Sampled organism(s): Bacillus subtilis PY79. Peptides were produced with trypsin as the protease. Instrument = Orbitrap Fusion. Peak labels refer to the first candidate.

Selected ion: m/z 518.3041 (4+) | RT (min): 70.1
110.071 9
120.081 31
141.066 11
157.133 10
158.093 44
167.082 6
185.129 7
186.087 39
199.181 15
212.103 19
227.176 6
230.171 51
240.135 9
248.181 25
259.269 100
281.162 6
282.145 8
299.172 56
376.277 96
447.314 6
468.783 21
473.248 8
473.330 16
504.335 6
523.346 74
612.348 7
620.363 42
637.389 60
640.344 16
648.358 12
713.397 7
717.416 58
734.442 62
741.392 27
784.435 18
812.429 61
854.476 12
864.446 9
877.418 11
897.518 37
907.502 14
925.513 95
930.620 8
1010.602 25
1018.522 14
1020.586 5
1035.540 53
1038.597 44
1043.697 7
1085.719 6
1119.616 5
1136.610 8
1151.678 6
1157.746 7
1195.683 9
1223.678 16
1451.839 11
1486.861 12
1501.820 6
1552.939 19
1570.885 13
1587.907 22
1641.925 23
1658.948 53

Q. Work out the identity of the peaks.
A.
F immonium 120.081
internal-AI-28 157.133
a2 158.093
internal-AI 185.129
b2 186.087
internal-II-28 199.181
internal-PN 212.103
internal-II 227.176
intact tag 230.171
b3-18 281.162
b3-17 282.145
b3 299.172
y1 376.277
y2 523.346
b12(2+) 612.348
y3-17 620.363
y3 637.389
b14(2+) 717.416
y4 734.442
a12 1195.683
b12 1223.678
y11 1486.861
y12-17 1570.885
y12 1587.907
y13-17 1641.925
y13 1658.948

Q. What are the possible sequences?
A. NAIIATGSRPIELPNFK[+229.1629]
Est. probability: 0.99

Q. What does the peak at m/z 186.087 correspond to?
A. Peak m/z 186.087 -> b2: the first 2 residues (NA), charge 1+.

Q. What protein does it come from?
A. Dihydrolipoyl dehydrogenase (pdhD, P21880), residues 142 to 158.

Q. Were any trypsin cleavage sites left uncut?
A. No.